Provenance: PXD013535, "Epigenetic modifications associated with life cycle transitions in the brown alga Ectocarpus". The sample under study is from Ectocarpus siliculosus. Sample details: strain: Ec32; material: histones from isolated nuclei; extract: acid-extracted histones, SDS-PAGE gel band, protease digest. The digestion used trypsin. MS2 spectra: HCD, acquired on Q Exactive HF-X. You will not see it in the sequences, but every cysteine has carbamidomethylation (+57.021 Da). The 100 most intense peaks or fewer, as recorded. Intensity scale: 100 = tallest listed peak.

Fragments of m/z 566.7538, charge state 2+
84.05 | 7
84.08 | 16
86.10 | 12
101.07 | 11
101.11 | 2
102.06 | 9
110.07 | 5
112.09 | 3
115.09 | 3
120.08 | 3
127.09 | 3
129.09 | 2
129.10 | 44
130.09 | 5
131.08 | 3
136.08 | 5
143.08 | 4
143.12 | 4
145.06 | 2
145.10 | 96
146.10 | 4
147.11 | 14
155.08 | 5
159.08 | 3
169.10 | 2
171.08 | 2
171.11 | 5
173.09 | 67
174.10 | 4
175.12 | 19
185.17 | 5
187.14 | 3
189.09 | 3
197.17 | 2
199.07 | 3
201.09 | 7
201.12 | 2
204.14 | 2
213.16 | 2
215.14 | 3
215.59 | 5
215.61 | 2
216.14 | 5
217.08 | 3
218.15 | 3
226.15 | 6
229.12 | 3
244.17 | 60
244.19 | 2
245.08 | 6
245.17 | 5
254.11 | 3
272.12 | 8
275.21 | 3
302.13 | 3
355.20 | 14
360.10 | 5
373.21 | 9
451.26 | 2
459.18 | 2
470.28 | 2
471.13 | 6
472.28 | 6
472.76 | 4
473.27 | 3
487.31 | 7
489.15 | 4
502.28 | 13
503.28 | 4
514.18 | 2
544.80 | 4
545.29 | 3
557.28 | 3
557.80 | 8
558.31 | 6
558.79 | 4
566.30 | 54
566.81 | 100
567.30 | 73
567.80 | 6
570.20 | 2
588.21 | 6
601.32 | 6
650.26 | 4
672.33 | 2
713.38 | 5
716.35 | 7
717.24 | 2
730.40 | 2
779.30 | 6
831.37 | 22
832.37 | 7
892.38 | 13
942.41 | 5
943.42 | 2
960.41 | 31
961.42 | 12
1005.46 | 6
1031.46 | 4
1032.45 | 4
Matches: {"TAEDDEVEPK": "99%"}
Mods: none; Theoretical neutral mass: 1131.4932 Da; Explained intensity: 50%; Bonds covered: 9 of 9; Measured neutral mass: 1131.493 Da; Residues whose order the peaks leave open: none
Identified fragments: y1 (147.11), y2 (244.17), y3 (373.21), y4 (472.28), y5 (601.32), y6 (716.35), y7 (831.37), y8 (960.41), y9 (1031.46), b2 (173.09), b3 (302.13), y1-H2O (129.10), y1-NH3 (130.09), y2-H2O (226.15), y3-H2O (355.20), y8-H2O (942.41), b2-H2O (155.08), b5-H2O (514.18), a2 (145.10), internal AE (201.09), internal EV-CO (201.12), internal ED-CO (217.08), internal EV (229.12), internal ED (245.08), internal EDD (360.10), internal EDDE (489.15), Imm-E-H2O (84.05), Imm-K-NH3 (84.08), Imm-K (101.11), Imm-E (102.06), a2 isotope (146.10), b2 isotope (174.10), y2 isotope (245.17), y7 isotope (832.37), y8 isotope (961.42)